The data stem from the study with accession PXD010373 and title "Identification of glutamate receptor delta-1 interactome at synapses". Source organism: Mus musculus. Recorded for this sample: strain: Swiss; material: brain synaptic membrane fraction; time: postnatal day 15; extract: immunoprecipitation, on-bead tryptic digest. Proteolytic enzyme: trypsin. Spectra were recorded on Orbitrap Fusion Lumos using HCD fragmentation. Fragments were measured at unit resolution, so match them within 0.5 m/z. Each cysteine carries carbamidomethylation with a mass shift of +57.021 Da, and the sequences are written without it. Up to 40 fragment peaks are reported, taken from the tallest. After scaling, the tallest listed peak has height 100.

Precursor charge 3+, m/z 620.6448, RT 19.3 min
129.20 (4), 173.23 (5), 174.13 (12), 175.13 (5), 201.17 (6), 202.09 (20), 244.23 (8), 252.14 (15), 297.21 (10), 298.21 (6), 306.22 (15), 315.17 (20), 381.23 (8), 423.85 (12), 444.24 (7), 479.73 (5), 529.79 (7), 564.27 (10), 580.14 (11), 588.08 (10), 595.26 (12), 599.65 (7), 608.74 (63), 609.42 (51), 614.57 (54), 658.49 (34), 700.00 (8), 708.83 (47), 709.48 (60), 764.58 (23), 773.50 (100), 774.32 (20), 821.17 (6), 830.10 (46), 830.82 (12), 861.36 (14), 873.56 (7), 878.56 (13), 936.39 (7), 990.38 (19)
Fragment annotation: 423.85 -> y8++, 529.79 -> y10++ +PD, 608.74 -> y12++ +GT, 658.49 -> y13++ +V, 708.83 -> y14++ +T, 773.50 -> y15++ +E, 830.10 -> y16++ +L, 873.56 -> y17++ +S, 202.09 -> b2+ +NS, 315.17 -> b3+ +L, 444.24 -> b4+ +E, 129.20 -> y1-H2O+, 700.00 -> y14-H2O++, 297.21 -> b3-H2O+, 174.13 -> a2+, 580.14 -> b12++ or y11++, 764.58 -> b15++ or y15-H2O++, 614.57 -> prec-H2O+++
Assignment: NSLETVGTPDSGRGRGEK 99%
Mods: none | Calculated monoisotopic mass: 1858.9133 Da | Precursor mass error: -0.4 ppm | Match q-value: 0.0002 | Protein's organism: Mus musculus | Observed mass: 1858.913 Da | Order not shown by the fragments: G7-T8, P9-D10, S11-K18